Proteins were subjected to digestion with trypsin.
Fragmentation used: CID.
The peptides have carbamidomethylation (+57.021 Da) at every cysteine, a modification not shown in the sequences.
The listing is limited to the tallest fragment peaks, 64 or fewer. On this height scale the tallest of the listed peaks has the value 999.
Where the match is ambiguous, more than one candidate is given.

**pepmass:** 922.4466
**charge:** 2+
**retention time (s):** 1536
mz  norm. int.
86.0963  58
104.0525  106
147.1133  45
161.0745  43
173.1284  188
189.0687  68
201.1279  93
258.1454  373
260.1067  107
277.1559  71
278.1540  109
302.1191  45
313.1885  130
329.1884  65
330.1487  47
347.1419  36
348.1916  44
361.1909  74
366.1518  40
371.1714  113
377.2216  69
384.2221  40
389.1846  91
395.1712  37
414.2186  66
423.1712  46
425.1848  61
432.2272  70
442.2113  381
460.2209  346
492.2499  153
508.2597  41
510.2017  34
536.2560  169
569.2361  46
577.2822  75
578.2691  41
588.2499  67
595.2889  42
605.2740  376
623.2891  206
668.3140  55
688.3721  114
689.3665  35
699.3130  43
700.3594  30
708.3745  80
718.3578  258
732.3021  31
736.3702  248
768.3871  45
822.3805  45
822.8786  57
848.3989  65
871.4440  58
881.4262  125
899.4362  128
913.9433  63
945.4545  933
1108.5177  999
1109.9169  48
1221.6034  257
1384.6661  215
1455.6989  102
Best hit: SIGMAYIYPCPVDVMK
Certainty: 99%
Mods: only the fixed ones
Precursor mass error: +3.7 ppm
Share of listed intensity explained: 83%
Bond coverage: 13 of 15
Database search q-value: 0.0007
Assigned peaks: 86.10 (immonium L/I); 104.05 (immonium M); 147.11 (y1); 161.07 (int. GM-CO); 173.13 (a2); 189.07 (int. GM); 258.15 (b3); 260.11 (int. GMA); 277.16 (int. YI); 278.15 (y2); 348.19 (int. AYI); 361.19 (a4); 366.15 (int. MAY); 371.17 (b4-H2O); 377.22 (y3); 389.18 (b4); 423.17 (int. GMAY); 432.23 (a5); 442.21 (b5-H2O); 460.22 (b5); 492.25 (y4); 569.24 (int. PCPVD); 595.29 (a6); 605.27 (b6-H2O); 623.29 (b6); 688.37 (y6); 708.37 (a7); 718.36 (b7-H2O); 736.37 (b7); 822.38 (y14^2); 822.88 (y14^2 isotope); 848.40 (y7); 871.44 (a8); 881.43 (b8-H2O); 899.44 (b8); 945.45 (y8); 1108.52 (y9); 1221.60 (y10); 1384.67 (y11); 1455.70 (y12)